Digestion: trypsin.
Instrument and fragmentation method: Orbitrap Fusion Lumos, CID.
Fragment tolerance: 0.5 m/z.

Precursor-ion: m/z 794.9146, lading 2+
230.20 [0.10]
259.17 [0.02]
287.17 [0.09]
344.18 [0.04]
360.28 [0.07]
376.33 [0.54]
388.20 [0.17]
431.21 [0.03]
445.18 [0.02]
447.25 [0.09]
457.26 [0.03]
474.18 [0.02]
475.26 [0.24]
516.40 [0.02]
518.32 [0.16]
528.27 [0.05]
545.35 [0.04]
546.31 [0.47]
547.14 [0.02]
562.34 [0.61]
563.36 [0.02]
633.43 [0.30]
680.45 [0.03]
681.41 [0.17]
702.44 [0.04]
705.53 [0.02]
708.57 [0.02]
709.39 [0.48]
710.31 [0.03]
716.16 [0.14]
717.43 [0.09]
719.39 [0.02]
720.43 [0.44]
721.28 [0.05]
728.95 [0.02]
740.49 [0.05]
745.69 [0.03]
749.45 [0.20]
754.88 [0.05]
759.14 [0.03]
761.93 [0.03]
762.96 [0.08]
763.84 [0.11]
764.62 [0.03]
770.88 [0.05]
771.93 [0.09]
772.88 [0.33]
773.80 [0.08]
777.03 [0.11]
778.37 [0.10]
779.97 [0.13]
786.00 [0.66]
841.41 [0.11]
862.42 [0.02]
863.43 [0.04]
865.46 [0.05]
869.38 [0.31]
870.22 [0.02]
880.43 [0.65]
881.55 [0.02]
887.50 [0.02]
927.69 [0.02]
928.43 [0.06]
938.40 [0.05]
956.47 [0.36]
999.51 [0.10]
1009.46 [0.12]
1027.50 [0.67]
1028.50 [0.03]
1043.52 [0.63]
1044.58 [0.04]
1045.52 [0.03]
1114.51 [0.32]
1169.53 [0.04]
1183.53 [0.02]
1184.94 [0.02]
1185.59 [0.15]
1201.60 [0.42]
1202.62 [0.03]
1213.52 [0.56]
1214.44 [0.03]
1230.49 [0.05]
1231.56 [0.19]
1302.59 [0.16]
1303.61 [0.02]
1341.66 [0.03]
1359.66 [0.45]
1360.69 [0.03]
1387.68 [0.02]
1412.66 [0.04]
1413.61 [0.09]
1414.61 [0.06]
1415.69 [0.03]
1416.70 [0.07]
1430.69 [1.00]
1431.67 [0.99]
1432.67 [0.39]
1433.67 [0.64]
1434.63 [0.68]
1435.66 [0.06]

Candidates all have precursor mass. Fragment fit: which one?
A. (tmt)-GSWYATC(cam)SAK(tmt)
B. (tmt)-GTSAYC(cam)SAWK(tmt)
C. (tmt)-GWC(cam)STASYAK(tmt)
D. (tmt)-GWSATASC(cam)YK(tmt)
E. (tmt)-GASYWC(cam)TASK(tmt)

(tmt)-GTSAYC(cam)SAWK(tmt) (B).

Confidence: confident
Ion assignments: {"259.17": "a1", "287.17": "b1", "360.28": "a2", "376.33": "y1", "388.20": "b2", "447.25": "a3", "457.26": "b3-H2O", "475.26": "b3", "518.32": "a4", "528.27": "b4-H2O", "545.35": "y2-NH3", "546.31": "b4", "547.14": "b4 iso1", "562.34": "y2", "563.36": "y2 iso1", "633.43": "y3", "681.41": "a5", "702.44": "y4-H2O", "709.39": "b5", "710.31": "b5 iso1", "720.43": "y4", "721.28": "y4 iso1", "786.00": "prec-H2O++", "841.41": "a6", "862.42": "y5-H2O", "863.43": "y5-NH3", "869.38": "b6", "870.22": "b6 iso1", "880.43": "y5", "881.55": "y5 iso1", "928.43": "a7", "938.40": "b7-H2O", "956.47": "b7", "999.51": "a8", "1009.46": "b8-H2O", "1027.50": "b8", "1028.50": "b8 iso1", "1043.52": "y6", "1044.58": "y6 iso1", "1114.51": "y7", "1183.53": "y8-H2O", "1185.59": "a9", "1201.60": "y8", "1202.62": "y8 iso1", "1213.52": "b9", "1214.44": "b9 iso1", "1302.59": "y9", "1303.61": "y9 iso1"}